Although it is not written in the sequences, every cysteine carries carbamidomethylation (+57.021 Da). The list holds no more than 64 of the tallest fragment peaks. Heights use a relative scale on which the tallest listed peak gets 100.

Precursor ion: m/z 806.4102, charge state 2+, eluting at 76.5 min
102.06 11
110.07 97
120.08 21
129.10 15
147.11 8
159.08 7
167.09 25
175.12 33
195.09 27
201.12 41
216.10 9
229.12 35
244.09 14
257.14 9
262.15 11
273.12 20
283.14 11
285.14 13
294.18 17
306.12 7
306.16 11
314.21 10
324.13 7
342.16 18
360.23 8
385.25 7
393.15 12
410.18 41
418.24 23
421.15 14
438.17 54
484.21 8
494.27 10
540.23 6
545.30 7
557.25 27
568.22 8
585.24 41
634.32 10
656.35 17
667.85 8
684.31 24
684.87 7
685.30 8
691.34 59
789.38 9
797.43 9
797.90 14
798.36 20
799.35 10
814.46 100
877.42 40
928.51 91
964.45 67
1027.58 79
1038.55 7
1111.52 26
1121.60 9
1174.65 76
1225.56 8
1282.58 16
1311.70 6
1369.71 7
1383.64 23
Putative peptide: NEGHFVNPGQIIMR (99%)
Explained intensity: 64%
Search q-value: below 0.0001
Taxon: Candida albicans
Explained peaks: 102.06 E immonium; 110.07 H immonium; 120.08 F immonium; 167.09 int(GH-CO); 175.12 y1; 195.09 int(GH); 216.10 a2; 244.09 b2; 257.14 int(HF-CO); 273.12 a3; 283.14 int(PGQ); 285.14 int(HF); 306.12 int(EGH-H2O); 306.16 y2; 324.13 int(EGH); 342.16 int(GHF); 410.18 a4; 421.15 b4-NH3; 438.17 b4; 557.25 a5; 568.22 b5-NH3; 585.24 b5; 656.35 y11++; 684.31 b6; 684.87 y12++; 797.43 y7-NH3; 797.90 precursor-NH3++; 798.36 b7; 814.46 y7; 928.51 y8; 1027.58 y9; 1174.65 y10; 1311.70 y11
Probably mixed in: VETGNFSWGSEGVSR/2 at m/z 806.38, with 229.12 b2; 262.15 y2; 418.24 y4; 634.32 y6; 691.34 y7; 877.42 y8; 964.45 y9; 1111.52 y10; 1225.56 y11; 1282.58 y12; 1383.64 y13

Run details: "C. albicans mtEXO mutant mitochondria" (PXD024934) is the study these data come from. Biological source: Candida albicans. The sample: material: isolated mitochondria; extract: FASP trypsin digest. The peptides come from proteins digested with trypsin. Measured on LTQ Orbitrap Elite (HCD).